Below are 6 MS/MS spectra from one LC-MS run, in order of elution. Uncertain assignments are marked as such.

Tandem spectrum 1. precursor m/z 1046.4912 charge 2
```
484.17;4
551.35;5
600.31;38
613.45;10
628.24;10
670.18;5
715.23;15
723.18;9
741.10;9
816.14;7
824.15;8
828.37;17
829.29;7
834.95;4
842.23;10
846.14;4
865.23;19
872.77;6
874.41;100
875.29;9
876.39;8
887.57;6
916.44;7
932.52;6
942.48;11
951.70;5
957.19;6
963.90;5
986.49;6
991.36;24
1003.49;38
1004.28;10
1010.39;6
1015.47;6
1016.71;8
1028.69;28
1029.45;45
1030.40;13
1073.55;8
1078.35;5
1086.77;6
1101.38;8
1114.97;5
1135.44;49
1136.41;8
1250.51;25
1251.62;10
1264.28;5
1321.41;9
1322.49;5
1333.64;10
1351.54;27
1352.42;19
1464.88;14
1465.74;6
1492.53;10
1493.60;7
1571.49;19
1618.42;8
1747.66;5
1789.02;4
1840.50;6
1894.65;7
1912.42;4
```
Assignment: ATGDPWLTDGSYLDGSGFAR[+6.0201] [secure, 99%]
Molecular formula: C86[13C]6H132N24O32 | Bonds covered: 10 of 19 | Observed mass: 2090.968 Da
Ion assignments:
600.31  y6
628.24  b6
715.23  y7
723.18  b7-H2O
741.10  b7
828.37  y8
829.29  y8 isotope
842.23  b8
874.41  y16++
991.36  y9
1078.35  y10
1101.38  b11
1135.44  y11
1136.41  y11 isotope
1250.51  y12
1251.62  y12 isotope
1351.54  y13
1352.42  y13 isotope
1492.53  b14
1493.60  b14 isotope
1747.66  y16

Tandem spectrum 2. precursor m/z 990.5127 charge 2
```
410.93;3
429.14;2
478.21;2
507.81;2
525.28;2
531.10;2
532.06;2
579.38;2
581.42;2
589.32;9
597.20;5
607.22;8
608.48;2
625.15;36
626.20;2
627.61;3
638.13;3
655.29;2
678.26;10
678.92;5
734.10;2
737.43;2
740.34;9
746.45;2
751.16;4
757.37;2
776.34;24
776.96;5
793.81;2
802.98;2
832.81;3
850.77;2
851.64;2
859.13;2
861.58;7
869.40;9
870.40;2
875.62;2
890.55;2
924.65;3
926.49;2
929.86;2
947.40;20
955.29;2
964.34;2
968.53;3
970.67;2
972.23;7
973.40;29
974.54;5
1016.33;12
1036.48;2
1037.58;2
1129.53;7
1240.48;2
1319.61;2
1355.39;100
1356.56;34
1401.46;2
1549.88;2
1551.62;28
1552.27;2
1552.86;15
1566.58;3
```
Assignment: EEGLPVPELFEDPLFSR[+6.0201] [secure, 99%]
Molecular formula: C85[13C]6H136N20O29 | Bonds covered: 8 of 16 | Observed mass: 1979.011 Da
Ion assignments:
410.93  b4-H2O
597.20  a6
625.15  y5 or b6
678.26  y11++
740.34  y6
776.34  y13++
832.81  y14++
861.58  y15++
869.40  y7
870.40  y7 isotope
964.34  b9
1016.33  y8
1129.53  y9
1355.39  y11 or b12
1551.62  y13

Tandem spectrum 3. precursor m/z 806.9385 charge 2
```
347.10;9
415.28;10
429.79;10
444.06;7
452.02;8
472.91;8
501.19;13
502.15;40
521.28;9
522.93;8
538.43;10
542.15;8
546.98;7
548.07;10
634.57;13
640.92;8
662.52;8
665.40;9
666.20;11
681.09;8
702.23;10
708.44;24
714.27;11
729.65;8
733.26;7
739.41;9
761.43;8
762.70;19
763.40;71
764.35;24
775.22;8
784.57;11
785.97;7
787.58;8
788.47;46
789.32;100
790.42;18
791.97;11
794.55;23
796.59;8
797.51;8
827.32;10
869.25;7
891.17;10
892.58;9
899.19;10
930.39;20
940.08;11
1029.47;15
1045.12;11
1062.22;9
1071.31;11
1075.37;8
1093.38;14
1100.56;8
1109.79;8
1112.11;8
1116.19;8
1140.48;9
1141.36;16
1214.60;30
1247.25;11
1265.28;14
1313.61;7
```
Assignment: DALVNAVIDSLSAYR[+6.0201] [secure, 99%]
Molecular formula: C64[13C]6H115N19O24 | Bonds covered: 9 of 14 | Observed mass: 1611.862 Da
Ion assignments:
415.28  y3
502.15  y4
665.40  b7-H2O
666.20  b7-NH3
702.23  y6
796.59  b8
930.39  y8
1029.47  y9
1093.38  b11-H2O
1100.56  y10
1214.60  y11
1313.61  y12

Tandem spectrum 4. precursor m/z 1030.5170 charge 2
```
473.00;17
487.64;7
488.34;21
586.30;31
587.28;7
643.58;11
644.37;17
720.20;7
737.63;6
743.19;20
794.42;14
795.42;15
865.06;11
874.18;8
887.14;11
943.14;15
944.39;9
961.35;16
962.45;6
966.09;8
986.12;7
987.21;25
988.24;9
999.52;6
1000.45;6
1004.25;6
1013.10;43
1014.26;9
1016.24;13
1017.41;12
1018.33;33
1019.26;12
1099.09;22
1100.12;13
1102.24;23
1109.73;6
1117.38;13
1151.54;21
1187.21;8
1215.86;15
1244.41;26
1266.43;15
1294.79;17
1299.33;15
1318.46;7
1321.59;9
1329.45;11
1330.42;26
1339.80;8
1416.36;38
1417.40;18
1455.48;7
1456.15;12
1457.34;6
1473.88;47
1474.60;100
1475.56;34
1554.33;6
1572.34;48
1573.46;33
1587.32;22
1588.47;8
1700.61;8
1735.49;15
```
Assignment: not identified
Observed mass: 2059.019 Da

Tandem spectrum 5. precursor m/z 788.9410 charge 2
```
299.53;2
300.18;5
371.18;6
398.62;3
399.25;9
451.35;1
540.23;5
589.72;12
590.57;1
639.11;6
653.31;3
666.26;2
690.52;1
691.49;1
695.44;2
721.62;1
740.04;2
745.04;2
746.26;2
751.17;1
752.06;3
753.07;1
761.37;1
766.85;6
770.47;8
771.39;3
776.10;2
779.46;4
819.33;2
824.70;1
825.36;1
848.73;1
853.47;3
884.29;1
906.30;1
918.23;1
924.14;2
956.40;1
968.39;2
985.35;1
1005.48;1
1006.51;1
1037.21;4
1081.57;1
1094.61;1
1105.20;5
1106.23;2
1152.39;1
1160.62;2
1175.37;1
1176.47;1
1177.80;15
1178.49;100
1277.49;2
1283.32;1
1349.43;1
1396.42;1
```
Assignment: GELVPLDTVLDMLR[+6.0201] [secure, 99%]
Molecular formula: C63[13C]6H119N17O22S | Bonds covered: 5 of 13 | Observed mass: 1575.867 Da
Ion assignments:
300.18  b3
371.18  a4
399.25  b4
540.23  y4
589.72  y10++
653.31  y5
853.47  y7
1178.49  y10

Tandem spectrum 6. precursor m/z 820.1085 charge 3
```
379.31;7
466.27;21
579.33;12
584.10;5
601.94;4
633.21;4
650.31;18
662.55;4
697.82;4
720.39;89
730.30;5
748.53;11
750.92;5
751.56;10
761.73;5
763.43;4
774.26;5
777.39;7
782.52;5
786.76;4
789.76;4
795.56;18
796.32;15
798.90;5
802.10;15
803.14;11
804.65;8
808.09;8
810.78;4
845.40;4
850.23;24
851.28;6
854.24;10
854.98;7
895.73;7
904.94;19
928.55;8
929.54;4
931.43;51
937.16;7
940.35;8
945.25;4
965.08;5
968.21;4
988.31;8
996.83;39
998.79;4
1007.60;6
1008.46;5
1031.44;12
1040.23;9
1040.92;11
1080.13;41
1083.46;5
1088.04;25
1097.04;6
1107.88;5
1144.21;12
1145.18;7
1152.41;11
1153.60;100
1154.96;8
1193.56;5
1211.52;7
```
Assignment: AVSDASAGDYGSAIETLVTAISLIK[+6.0201] [secure, 99%]
Molecular formula: C101[13C]6H178N26O39 | Bonds covered: 13 of 24 | Observed mass: 2457.304 Da
Ion assignments:
379.31  y3
466.27  y4
579.33  y5
633.21  b14++
650.31  y6
697.82  b15++
748.53  b16++
751.56  y7
774.26  b9
804.65  b17++
854.24  b18++
904.94  b19++
931.43  b20-H2O++
940.35  b20++
996.83  b21++
1031.44  b22-H2O++
1040.92  b22++
1088.04  b23-H2O++
1097.04  b23++
1152.41  b13
1153.60  b24++

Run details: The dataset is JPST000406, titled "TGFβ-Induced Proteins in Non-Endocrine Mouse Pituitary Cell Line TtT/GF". The analysed material came from Mus musculus. The sample: strain: TtT/GF; material: cultured cells; silac mix: vehicle (light) and SB431542 TGFβ receptor I inhibitor (heavy); fraction: fraction 1. Proteolysis: trypsin. Instrument | LTQ Orbitrap. The fragment scans are low resolution (about ±0.5 m/z).